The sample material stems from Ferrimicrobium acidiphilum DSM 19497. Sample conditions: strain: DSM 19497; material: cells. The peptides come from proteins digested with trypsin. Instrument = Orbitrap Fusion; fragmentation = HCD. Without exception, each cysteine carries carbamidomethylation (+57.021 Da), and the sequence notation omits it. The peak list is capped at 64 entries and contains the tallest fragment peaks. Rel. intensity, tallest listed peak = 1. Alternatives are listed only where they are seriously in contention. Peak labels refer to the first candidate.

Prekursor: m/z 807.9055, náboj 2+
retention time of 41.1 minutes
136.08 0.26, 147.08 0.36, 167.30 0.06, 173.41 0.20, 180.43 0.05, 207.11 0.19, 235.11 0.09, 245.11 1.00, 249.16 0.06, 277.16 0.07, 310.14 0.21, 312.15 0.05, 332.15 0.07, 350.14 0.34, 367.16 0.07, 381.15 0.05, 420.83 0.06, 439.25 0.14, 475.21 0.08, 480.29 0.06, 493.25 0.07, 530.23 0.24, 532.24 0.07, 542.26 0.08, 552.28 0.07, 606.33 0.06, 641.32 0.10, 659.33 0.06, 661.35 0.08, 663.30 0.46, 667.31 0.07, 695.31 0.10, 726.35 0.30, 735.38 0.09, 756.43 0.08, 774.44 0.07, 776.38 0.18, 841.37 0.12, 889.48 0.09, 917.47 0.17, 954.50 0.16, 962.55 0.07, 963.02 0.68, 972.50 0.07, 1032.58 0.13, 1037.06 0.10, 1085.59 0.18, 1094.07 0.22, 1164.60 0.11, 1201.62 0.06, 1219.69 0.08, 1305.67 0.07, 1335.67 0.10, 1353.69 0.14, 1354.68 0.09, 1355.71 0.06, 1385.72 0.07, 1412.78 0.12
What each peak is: 147.08 -> y1 | 310.14 -> y2 | 367.16 -> y3 | 530.23 -> y4 | 726.35 -> y6 | 841.37 -> y7 | 1164.60 -> y10 | 277.16 -> b2 | 661.35 -> b6 | 774.44 -> b7 | 889.48 -> b8 | 1085.59 -> b10 | 1305.67 -> b12 | 350.14 -> y3-NH3 | 756.43 -> b7-H2O | 249.16 -> a2 | 439.25 -> internal-PIID | 136.08 -> Y immonium
Assignment: LYSSPIIDPVYGYQ [99%]
Mods: none
Formula: C77H111N15O23
Theoretical neutral mass: 1613.7977 Da
Precursor mass error: -0.8 ppm
Share of listed intensity explained: 33%
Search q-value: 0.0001
Measured neutral mass: 1613.796 Da